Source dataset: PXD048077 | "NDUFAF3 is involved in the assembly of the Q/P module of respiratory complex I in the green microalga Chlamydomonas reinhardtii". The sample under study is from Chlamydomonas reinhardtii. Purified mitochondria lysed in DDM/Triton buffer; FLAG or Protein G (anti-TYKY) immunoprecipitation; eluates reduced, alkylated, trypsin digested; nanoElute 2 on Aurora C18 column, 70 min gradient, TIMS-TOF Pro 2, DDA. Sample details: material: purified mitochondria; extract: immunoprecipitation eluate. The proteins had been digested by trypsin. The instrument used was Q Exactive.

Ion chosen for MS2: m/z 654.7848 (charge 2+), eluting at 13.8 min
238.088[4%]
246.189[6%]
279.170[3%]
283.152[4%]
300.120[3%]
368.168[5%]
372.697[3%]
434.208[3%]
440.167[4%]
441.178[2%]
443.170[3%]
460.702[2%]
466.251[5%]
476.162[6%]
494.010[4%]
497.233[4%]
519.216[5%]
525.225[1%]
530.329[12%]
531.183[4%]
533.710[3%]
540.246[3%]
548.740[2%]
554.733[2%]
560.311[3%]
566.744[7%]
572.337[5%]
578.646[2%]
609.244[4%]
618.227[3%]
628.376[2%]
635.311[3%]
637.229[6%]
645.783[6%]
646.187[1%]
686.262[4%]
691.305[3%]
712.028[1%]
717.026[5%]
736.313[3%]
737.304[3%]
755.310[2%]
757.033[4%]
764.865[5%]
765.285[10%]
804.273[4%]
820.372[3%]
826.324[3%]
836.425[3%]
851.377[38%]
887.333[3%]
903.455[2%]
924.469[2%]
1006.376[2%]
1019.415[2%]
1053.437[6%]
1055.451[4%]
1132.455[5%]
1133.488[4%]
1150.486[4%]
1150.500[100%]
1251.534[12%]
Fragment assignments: 300.120 int. PDS; 443.170 int. PQC[+57.0215]G; 460.702 y8-18^2; 566.744 y10-18^2; 609.244 y5-17; 645.783 prec-18^2; 736.313 y6-18; 737.304 y6-17; 851.377 y7; 1053.437 y9; 1133.488 y10-17; 1150.500 y10; 1251.534 y11
ID: GTPDSPQC[+57.0215]GFSR [good, 90%]
Mods: carbamidomethylation on C8 | Chemical formula: C53H81N17O20S | Theoretical neutral mass: 1307.5564 Da | Precursor mass error: -1.1 ppm | Share of listed intensity explained: 51% | Bonds covered: 4 of 11 | Protein match: Glutaredoxin domain-containing protein (CHLRE_07g325600v5, A0A2K3DJC9) | Position in protein: 71-82 | Order not fixed by the main ion series: D4-S5, P6-R12